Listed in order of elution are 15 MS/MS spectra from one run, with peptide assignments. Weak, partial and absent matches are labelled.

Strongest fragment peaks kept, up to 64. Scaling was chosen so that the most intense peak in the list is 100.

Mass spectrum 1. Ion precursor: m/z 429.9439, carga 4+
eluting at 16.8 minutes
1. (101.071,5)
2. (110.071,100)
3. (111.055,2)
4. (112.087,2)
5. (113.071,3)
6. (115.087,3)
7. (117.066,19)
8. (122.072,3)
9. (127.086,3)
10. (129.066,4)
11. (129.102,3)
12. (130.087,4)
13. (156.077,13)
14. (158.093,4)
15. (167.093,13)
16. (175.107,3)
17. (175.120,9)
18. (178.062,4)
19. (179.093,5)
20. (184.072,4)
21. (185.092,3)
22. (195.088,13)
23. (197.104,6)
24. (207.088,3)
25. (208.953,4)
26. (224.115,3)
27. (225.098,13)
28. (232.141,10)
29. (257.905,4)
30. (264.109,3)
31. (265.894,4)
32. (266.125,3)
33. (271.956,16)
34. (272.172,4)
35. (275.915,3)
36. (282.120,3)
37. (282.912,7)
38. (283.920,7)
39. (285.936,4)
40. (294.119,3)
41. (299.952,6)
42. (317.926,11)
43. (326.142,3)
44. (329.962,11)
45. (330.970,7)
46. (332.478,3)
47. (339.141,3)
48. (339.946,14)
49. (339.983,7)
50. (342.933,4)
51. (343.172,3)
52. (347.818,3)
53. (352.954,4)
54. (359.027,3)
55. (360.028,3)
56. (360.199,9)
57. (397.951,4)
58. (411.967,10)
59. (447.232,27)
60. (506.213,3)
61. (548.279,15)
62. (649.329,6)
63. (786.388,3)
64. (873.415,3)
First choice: (cam)-SGHSGSHHSHTTSQGR (50%) or SGHSGSH(cam)HSHTTSQGR (10%) or SGHSGSHH(cam)SHTTSQGR (10%)
Neutral mass: 1715.746 Da
Fragment annotation for the leading candidate:
110.071  imm H
447.232  y4
117.066  a1
548.279  y5
225.098  internal HS
167.093  internal GH-CO
195.088  internal GH
232.141  y2
360.199  y3
175.120  y1
649.329  y6
197.104  internal HS-CO
101.071  imm Q
184.072  b2-H2O
158.093  y1-NH3
282.120  b8³⁺
339.141  b3
786.388  y7
207.088  internal HS-H2O
343.172  y3-NH3
873.415  y8
112.087  imm R-NH3

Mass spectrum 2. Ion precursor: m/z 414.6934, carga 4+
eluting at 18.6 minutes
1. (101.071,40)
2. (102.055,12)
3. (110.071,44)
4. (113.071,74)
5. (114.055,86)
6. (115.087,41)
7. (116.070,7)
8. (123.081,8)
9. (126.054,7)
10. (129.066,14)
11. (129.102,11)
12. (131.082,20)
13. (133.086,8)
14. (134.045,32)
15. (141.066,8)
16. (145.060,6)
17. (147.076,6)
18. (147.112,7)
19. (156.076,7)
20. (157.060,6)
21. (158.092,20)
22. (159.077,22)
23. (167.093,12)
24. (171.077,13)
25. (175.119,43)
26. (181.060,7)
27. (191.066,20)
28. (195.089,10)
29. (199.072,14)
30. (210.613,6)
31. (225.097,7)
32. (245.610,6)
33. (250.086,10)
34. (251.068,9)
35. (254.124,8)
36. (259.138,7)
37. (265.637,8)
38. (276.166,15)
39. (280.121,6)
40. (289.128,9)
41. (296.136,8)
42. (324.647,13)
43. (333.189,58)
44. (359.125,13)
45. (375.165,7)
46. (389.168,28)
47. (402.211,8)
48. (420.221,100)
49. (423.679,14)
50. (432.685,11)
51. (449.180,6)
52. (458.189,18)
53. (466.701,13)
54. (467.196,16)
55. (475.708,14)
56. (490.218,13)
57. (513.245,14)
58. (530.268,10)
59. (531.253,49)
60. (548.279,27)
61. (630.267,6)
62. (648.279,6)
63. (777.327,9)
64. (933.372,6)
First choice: ASHGHSAESSRQ(deam)SGTR (60%) or ASHGHSAESSRQSGTR isolated at M+1 (30%)
Neutral mass: 1654.744 Da
Fragment annotation for the leading candidate:
420.221  y4
333.189  y3
531.253  y5-H2O
110.071  imm H
175.119  y1
389.168  b8²⁺
159.077  b2
131.082  a2
158.092  y1-NH3
467.196  b10-H2O²⁺
276.166  y2
423.679  b9-H2O²⁺
324.647  b7²⁺
490.218  b5
167.093  internal HG-CO
102.055  imm E
432.685  b9²⁺
195.089  internal HG
289.128  b6²⁺
777.327  b8
296.136  b3
402.211  y4-H2O
141.066  b2-H2O
259.138  y2-NH3
225.097  internal SH
280.121  b6-H2O²⁺
210.613  y4²⁺
648.279  b7
245.610  b5²⁺
145.060  internal SG

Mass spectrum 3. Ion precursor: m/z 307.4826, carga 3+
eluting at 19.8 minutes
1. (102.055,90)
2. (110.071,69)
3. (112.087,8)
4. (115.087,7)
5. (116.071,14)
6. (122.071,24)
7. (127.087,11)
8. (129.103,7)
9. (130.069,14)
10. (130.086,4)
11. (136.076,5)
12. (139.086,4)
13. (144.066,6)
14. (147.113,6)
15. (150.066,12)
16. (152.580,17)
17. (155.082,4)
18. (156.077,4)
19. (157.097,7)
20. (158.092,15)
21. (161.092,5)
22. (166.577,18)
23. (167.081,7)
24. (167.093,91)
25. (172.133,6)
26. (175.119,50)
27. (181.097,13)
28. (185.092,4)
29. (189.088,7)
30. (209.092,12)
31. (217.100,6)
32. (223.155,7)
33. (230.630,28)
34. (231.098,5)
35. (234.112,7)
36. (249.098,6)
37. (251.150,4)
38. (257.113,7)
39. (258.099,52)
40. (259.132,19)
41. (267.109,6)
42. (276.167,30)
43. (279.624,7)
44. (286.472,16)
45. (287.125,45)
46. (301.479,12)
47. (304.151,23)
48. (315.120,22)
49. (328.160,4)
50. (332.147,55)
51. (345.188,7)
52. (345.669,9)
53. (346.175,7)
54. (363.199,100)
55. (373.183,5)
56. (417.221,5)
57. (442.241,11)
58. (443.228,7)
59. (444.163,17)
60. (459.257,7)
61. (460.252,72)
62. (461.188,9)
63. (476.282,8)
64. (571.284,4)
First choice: (cam)-HHEPSTR (50%) or HH(cam)EPSTR (15%) or H(cam)HEPSTR (10%)
Neutral mass: 919.426 Da
Fragment annotation for the leading candidate:
363.199  y3
167.093  a1
102.055  imm E
460.252  y4
110.071  imm H
332.147  b2
175.119  y1
276.167  y2
230.630  y4²⁺
304.151  a2
166.577  b2²⁺
158.092  y1-NH3
301.479  precursor-H2O³⁺
442.241  y4-H2O
461.188  b3
112.087  imm R-NH3
167.081  internal PS-H2O
157.097  internal PS-CO
346.175  y3-NH3
279.624  b4²⁺
189.088  internal ST
443.228  y4-NH3
345.188  y3-H2O
267.109  internal HE
249.098  internal HE-H2O
231.098  b3²⁺
161.092  internal ST-CO
571.284  y5-H2O
185.092  internal PS

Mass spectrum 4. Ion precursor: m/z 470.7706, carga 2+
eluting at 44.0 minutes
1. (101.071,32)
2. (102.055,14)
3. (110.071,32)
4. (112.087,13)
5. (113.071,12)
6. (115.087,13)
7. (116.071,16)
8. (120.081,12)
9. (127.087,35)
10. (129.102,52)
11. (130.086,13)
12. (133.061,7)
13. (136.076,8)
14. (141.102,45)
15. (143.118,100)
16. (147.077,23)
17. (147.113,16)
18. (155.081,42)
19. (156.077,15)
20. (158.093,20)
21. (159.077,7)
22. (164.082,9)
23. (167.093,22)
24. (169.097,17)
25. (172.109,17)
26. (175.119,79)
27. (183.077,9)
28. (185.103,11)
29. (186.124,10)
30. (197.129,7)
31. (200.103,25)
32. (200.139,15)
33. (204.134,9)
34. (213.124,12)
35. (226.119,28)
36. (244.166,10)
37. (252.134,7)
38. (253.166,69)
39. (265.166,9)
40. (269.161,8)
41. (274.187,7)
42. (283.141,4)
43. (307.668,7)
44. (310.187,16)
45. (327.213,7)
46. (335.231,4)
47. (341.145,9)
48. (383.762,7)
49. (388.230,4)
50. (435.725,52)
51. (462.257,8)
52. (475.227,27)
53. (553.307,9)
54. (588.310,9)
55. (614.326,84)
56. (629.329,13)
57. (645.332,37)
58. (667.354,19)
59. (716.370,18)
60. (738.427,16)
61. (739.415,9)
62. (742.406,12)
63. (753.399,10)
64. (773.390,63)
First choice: no confident match
Neutral mass: 939.527 Da

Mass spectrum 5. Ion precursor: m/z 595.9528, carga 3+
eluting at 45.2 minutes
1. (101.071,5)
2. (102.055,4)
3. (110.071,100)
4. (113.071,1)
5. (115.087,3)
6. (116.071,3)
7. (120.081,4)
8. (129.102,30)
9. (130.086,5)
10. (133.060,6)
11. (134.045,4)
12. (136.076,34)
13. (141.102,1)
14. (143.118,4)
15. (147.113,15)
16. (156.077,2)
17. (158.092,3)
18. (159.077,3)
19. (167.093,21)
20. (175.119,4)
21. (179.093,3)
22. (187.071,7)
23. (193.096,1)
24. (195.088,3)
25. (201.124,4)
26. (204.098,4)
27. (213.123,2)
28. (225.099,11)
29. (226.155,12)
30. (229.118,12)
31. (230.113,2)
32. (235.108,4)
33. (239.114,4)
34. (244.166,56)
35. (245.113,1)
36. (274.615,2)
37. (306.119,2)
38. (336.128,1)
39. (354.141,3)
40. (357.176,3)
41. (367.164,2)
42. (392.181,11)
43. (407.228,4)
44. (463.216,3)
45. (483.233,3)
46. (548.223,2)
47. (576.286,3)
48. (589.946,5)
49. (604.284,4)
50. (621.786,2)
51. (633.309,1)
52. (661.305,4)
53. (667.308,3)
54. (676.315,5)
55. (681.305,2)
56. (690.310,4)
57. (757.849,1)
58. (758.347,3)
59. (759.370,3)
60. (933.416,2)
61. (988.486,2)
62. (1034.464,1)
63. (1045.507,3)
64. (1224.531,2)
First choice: HSEH(cam)IHTQAGSHYPK (70%)
Neutral mass: 1784.837 Da
Fragment annotation:
110.071  imm H
244.166  y2
136.076  imm Y
129.102  y1-H2O
147.113  y1
226.155  y2-H2O
225.099  b2
589.946  precursor-H2O³⁺
130.086  y1-NH3
101.071  imm Q
407.228  y3
690.310  b12²⁺
239.114  internal HT
102.055  imm E
661.305  b5
354.141  b3
548.223  b4
621.786  b11²⁺
988.486  y9
230.113  internal TQ
681.305  b12-H2O²⁺
274.615  b4²⁺
633.309  a5
336.128  b3-H2O

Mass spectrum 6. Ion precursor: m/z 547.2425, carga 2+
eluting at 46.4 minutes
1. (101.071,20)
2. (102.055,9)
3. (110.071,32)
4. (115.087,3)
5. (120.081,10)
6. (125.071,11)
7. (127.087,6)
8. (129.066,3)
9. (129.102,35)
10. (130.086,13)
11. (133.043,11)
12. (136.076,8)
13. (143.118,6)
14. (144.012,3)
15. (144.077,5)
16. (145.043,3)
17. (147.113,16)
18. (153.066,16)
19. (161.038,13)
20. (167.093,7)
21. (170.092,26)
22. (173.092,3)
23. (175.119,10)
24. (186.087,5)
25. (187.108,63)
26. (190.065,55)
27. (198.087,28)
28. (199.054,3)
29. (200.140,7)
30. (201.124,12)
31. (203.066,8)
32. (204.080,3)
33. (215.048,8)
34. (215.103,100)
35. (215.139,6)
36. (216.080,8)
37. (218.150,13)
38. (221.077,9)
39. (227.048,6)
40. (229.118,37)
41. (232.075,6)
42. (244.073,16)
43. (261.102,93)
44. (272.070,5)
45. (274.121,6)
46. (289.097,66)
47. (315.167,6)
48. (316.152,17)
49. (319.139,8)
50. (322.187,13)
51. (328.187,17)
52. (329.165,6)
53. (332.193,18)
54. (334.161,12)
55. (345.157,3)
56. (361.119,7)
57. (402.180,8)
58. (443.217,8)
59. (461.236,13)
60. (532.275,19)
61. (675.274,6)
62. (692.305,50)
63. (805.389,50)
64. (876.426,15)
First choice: (cam)-C(cam)ALC(cam)AENAK (75%)
Neutral mass: 1092.470 Da
Fragment annotation:
261.102  a2
289.097  b2
190.065  a1
805.389  y7
692.305  y6
129.102  y1-H2O
532.275  y5
332.193  y3
147.113  y1
876.426  y8
461.236  y4
130.086  y1-NH3
218.150  y2
201.124  y2-NH3
133.043  imm C(cam)
102.055  imm E
402.180  b3
200.140  y2-H2O
361.119  internal C(cam)AE
315.167  y3-NH3
675.274  y6-NH3
274.121  internal LC(cam)
232.075  internal C(cam)A
186.087  internal NA
345.157  internal ALC(cam)
204.080  internal C(cam)A-CO

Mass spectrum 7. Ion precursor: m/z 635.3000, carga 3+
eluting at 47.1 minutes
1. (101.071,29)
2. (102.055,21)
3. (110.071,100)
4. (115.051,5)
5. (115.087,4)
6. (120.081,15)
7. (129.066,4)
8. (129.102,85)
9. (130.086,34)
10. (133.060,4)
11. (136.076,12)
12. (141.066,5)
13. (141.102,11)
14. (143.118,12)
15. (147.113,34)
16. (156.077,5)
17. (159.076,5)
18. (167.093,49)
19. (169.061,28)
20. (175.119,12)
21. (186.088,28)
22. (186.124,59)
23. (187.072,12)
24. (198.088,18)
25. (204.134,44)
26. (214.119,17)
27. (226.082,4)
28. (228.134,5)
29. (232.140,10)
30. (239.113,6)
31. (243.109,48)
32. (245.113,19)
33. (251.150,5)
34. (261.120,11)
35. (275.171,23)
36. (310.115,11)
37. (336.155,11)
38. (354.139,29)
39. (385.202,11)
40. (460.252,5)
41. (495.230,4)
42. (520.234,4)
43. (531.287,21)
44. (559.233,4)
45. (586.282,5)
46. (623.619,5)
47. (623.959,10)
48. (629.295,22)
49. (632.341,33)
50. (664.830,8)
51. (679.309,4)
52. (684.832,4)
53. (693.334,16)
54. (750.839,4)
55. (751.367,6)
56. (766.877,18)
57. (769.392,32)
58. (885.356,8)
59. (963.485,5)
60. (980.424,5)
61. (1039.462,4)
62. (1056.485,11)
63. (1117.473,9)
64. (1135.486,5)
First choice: (carb)-EAGQFGHDIHHTAGQAGK (85%)
Neutral mass: 1902.878 Da
Fragment annotation:
110.071  imm H
129.102  y1-H2O
186.124  y2-H2O
204.134  y2
147.113  y1
130.086  y1-NH3
632.341  y7
769.392  y8
101.071  imm Q
275.171  y3
629.295  precursor-H2O³⁺
102.055  imm E
531.287  y6
120.081  imm F
385.202  y8²⁺
310.115  internal GHD
1117.473  b10-H2O
664.830  y13²⁺
885.356  b8
460.252  y5
1135.486  b10
980.424  b9-H2O
226.082  b2-H2O

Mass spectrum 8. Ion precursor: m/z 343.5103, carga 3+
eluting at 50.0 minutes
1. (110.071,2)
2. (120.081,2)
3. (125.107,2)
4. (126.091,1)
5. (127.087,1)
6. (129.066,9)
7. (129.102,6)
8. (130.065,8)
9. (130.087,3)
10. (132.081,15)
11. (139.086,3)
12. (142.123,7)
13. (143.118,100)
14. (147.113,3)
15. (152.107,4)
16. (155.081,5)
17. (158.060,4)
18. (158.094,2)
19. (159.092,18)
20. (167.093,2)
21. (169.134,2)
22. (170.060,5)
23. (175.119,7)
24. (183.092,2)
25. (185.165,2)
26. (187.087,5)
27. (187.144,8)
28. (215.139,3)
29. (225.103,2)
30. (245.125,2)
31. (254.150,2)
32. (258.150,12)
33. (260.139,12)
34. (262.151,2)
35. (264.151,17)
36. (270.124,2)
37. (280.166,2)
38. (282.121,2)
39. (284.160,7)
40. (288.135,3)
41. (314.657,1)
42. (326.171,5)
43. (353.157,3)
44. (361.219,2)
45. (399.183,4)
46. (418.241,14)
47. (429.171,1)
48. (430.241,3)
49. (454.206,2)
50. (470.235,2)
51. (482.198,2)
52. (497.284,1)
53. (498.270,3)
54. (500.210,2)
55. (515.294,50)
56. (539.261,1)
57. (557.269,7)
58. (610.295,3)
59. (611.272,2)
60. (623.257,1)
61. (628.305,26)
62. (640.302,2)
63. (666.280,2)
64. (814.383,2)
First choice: LTWASH(cam)EK (70%)
Neutral mass: 1027.509 Da
Fragment annotation:
628.305  y5
159.092  imm W
187.144  a2
557.269  y4
129.102  y1-H2O
399.183  y6-NH3²⁺
215.139  b2
610.295  y5-H2O
147.113  y1
130.087  y1-NH3
470.235  y3
110.071  imm H
814.383  y6
611.272  y5-NH3
314.657  y5²⁺
539.261  y4-H2O

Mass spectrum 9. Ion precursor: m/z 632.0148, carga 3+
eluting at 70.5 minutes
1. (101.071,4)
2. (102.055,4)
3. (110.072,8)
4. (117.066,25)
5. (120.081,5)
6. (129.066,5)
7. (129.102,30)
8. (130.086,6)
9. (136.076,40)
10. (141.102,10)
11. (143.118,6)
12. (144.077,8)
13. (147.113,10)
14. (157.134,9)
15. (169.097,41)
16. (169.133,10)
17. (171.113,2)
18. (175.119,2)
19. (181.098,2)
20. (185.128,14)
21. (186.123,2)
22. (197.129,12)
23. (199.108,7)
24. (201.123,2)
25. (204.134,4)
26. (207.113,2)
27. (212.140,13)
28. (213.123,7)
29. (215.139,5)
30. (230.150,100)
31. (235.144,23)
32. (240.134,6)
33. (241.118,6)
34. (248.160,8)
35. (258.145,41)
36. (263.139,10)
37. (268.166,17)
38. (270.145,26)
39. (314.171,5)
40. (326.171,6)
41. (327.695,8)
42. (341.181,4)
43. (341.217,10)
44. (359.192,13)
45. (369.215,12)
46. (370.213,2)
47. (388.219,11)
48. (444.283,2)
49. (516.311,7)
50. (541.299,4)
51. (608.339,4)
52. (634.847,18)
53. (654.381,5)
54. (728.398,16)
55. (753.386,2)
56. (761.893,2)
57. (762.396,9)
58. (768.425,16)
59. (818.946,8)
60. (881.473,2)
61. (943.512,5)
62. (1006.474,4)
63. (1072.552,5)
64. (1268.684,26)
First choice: (cam)-SLTPAVPVESKPDKPSGK (70%)
Neutral mass: 1893.023 Da
Fragment annotation:
230.150  a2
258.145  b2
169.097  internal PA
129.102  y1-H2O
270.145  internal TPA
1268.684  y12
117.066  a1
634.847  y12²⁺
268.166  internal PAV
768.425  y15²⁺
728.398  y7
359.192  b3
369.215  internal TPAV
197.129  internal VP
388.219  y4
147.113  y1
169.133  internal VP-CO
141.102  internal PA-CO
818.946  y16²⁺
199.108  internal TP
516.311  y5
130.086  y1-NH3
240.134  b2-H2O
143.118  internal AV-CO
326.171  internal PVE
215.139  internal LT
943.512  y9
204.134  y2
102.055  imm E
608.339  b6-H2O
541.299  internal PVESK
341.181  b3-H2O
186.123  y2-H2O
171.113  internal AV
181.098  internal TP-H2O

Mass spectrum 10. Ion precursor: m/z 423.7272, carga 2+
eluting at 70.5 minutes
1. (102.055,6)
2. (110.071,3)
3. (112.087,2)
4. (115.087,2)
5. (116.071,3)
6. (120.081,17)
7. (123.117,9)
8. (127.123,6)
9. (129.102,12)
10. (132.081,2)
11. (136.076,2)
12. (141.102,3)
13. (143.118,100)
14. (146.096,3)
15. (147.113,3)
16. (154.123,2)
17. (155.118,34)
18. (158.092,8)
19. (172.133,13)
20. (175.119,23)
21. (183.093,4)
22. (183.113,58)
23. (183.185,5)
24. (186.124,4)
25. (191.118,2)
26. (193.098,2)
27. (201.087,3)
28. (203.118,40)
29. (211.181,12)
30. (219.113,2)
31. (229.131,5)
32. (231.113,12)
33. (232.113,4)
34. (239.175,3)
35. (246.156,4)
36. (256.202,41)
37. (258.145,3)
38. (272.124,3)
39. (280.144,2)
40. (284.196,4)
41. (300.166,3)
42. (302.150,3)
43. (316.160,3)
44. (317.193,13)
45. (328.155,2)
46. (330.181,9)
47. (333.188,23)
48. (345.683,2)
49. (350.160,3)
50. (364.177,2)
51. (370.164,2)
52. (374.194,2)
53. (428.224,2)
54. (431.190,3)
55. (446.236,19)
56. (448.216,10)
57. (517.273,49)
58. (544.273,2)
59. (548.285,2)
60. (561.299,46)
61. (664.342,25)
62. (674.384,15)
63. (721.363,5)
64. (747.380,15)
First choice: (+26)-VGFAEAAR (80%)
Neutral mass: 845.440 Da
Fragment annotation:
183.113  b2
517.273  y5
155.118  a2
664.342  y6
175.119  y1
446.236  y4
120.081  imm F
317.193  y3
330.181  b3
158.092  y1-NH3
102.055  imm E
721.363  y7
229.131  y2-NH3
246.156  y2
300.166  y3-NH3
272.124  internal AEA
112.087  imm R-NH3
428.224  y4-H2O

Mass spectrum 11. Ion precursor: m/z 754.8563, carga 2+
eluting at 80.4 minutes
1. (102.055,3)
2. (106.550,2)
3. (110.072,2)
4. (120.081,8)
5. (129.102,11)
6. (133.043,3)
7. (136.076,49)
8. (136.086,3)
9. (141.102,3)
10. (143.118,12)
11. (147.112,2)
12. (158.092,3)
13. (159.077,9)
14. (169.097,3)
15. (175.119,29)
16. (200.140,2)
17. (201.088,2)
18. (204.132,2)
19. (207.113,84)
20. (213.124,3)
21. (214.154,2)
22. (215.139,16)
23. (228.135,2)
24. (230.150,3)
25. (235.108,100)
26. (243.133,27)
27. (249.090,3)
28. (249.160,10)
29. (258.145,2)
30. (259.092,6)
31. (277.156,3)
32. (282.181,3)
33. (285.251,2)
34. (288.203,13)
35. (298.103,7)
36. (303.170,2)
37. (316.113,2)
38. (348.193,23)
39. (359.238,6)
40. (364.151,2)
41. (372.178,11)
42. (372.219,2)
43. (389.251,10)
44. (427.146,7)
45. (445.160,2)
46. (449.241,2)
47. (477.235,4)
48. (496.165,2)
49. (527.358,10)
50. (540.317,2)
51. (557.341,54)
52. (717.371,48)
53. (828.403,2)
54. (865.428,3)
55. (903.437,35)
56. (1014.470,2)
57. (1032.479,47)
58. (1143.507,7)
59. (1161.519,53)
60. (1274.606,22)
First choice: AYLEEE(cam)C(cam)PATLR (65%) or AYLEE(cam)EC(cam)PATLR (5%)
Neutral mass: 1507.698 Da
Fragment annotation for the leading candidate:
235.108  b2
207.113  a2
557.341  y5
1161.519  y9
136.076  imm Y
717.371  y6
1032.479  y8
903.437  y7
175.119  y1
243.133  internal LE
348.193  b3
1274.606  y10
215.139  internal TL
288.203  y2
372.178  internal LEE
389.251  y3
249.160  internal YL-CO
1143.507  y9-H2O
427.146  internal EEE(cam)-H2O
298.103  internal EE(cam)-H2O
259.092  internal EE
477.235  b4
277.156  internal YL
169.097  internal PA
158.092  y1-NH3
102.055  imm E
141.102  internal PA-CO
133.043  imm C(cam)
449.241  a4
1014.470  y8-H2O
540.317  y5-NH3
445.160  internal EEE(cam)
316.113  internal EE(cam)

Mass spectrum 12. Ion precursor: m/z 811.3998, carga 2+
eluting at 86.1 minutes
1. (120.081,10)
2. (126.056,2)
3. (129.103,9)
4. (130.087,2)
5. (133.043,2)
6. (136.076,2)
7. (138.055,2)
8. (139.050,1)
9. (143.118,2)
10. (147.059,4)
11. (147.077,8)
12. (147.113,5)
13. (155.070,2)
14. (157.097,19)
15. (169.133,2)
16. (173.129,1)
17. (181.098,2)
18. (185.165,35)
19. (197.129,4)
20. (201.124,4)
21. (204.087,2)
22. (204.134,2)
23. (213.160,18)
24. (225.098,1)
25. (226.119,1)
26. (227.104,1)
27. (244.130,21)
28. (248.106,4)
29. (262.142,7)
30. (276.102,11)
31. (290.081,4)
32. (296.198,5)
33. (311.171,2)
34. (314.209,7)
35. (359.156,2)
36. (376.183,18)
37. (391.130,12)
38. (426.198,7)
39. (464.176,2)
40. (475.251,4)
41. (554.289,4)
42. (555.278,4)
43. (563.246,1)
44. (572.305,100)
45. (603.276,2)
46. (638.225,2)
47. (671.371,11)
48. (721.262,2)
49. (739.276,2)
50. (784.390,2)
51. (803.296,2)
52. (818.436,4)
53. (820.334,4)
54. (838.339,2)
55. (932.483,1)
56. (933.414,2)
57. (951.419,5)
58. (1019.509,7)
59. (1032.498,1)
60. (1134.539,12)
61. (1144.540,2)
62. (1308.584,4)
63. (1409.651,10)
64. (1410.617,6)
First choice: unassigned
Neutral mass: 1620.785 Da

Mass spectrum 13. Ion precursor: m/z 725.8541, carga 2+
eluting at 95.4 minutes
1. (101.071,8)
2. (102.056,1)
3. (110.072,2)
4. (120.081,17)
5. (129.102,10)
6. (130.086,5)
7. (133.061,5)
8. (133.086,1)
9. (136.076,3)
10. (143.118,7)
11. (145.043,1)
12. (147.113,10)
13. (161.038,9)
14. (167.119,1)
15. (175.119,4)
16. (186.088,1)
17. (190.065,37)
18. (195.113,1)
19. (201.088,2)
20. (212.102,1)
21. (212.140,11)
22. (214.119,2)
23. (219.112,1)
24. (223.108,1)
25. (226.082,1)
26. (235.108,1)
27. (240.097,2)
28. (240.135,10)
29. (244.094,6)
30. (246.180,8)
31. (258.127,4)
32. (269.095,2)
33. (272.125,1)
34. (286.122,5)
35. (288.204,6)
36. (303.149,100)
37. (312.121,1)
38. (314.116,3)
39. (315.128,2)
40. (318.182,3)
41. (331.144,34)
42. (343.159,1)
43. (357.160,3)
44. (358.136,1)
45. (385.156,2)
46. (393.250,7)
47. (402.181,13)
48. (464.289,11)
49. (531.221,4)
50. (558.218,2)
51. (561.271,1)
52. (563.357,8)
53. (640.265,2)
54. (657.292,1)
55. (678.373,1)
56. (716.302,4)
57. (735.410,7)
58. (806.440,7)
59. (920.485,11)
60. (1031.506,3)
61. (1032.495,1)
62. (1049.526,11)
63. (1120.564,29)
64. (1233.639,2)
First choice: (cam)-C(cam)LAENAGDVAFVK (65%)
Neutral mass: 1449.694 Da
Fragment annotation:
303.149  a2
190.065  a1
331.144  b2
1120.564  y11
120.081  imm F
402.181  b3
920.485  y9
1049.526  y10
464.289  y4
147.113  y1
129.102  y1-H2O
246.180  y2
563.357  y5
735.410  y7
393.250  y3
806.440  y8
244.094  internal EN
130.086  y1-NH3
531.221  b4
716.302  b6
1031.506  y10-H2O
318.182  internal VAF
1233.639  y12
315.128  internal AEN
201.088  internal AE
358.136  internal NAGD
272.125  internal GDV
1032.495  y10-NH3
343.159  internal AGDV
226.082  internal EN-H2O
186.088  internal NA
219.112  internal AF
102.056  imm E

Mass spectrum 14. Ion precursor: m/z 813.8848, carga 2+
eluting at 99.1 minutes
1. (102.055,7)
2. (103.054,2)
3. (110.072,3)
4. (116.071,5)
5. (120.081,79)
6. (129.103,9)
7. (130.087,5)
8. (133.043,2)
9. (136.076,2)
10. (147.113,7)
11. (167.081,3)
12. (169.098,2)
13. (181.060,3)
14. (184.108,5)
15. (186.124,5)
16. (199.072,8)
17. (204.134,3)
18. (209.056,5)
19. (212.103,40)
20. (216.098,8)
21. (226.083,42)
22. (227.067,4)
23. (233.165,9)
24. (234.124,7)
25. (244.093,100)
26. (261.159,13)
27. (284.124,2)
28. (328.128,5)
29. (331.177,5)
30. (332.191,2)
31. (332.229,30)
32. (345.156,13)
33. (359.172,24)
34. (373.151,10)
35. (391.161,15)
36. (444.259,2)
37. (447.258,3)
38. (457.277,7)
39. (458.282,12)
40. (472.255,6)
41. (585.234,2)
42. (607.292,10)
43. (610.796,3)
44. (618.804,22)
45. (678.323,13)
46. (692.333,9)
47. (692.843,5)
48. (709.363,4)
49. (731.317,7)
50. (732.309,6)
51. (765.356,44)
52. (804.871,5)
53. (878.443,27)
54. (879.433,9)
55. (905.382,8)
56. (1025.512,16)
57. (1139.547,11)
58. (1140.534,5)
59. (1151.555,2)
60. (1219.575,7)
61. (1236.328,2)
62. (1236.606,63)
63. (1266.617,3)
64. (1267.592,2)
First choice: ENFPNFLSAC(cam)DK(cam)K (75%)
Neutral mass: 1625.755 Da
Fragment annotation:
244.093  b2
120.081  imm F
1236.606  y10
765.356  y6
226.083  b2-H2O
212.103  internal PN
332.229  y2
878.443  y7
359.172  internal NFP
618.804  y10²⁺
1025.512  y8
391.161  b3
678.323  y5
261.159  internal FL
1139.547  y9
373.151  b3-H2O
607.292  y4
233.165  internal FL-CO
129.103  y1-H2O
692.333  y11²⁺
216.098  a2
102.055  a1
1219.575  y10-NH3
731.317  b6-H2O
147.113  y1
472.255  internal PNFL
732.309  b6-NH3
804.871  precursor-H2O²⁺
184.108  internal PN-CO
130.087  y1-NH3
227.067  b2-NH3
447.258  y3
585.234  b5-NH3
133.043  imm C(cam)

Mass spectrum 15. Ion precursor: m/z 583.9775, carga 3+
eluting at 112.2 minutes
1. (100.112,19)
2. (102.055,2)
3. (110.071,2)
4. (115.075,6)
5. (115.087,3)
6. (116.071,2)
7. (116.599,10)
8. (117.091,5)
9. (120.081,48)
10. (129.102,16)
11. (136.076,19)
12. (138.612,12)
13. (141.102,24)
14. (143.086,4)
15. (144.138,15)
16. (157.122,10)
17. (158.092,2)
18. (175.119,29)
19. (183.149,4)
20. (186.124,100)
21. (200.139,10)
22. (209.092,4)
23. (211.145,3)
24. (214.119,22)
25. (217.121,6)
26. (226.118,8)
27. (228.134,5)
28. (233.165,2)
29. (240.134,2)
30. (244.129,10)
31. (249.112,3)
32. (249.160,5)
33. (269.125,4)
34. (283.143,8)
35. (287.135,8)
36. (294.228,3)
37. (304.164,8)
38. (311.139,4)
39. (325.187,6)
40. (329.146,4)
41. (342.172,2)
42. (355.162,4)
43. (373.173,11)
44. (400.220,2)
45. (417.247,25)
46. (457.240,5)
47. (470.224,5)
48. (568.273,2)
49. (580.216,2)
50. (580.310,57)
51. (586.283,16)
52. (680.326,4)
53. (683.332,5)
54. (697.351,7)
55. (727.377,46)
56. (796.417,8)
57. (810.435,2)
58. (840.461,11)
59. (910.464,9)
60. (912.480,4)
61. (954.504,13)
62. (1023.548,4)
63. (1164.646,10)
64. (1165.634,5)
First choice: (cam)-GVDKEPLNLFYIER (70%)
Neutral mass: 1748.911 Da
Fragment annotation:
186.124  a2
580.310  y4
120.081  imm F
727.377  y5
175.119  y1
417.247  y3
214.119  b2
136.076  imm Y
586.283  b5
954.504  y7
840.461  y6
373.173  internal DKE
244.129  internal DK
1164.646  y9
200.139  internal LN-CO
910.464  b8
796.417  b7
304.164  y2
287.135  y2-NH3
325.187  internal PLN
470.224  internal DKEP
683.332  b6
228.134  internal LN
457.240  b4
183.149  internal PL-CO
329.146  b3
1023.548  b9
311.139  b3-H2O
355.162  internal DKE-H2O
211.145  internal PL
400.220  y3-NH3
568.273  b5-H2O
158.092  y1-NH3
102.055  imm E
342.172  b6²⁺

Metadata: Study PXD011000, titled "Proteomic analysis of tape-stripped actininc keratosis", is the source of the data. The sample was sourced from Homo sapiens. The study evaluates tape stripping of the stratum corneum as a non-invasive way to profile the skin proteome in actinic keratosis. Tape strips from lesional and normal skin of five patients were analysed by label-free LC-MS/MS, each in two technical replicate injections. Conditions of this sample: material: skin stratum corneum (tape strip); clinical group: normal skin. Proteins were subjected to digestion with trypsin. Data were collected with HCD fragmentation on Q Exactive.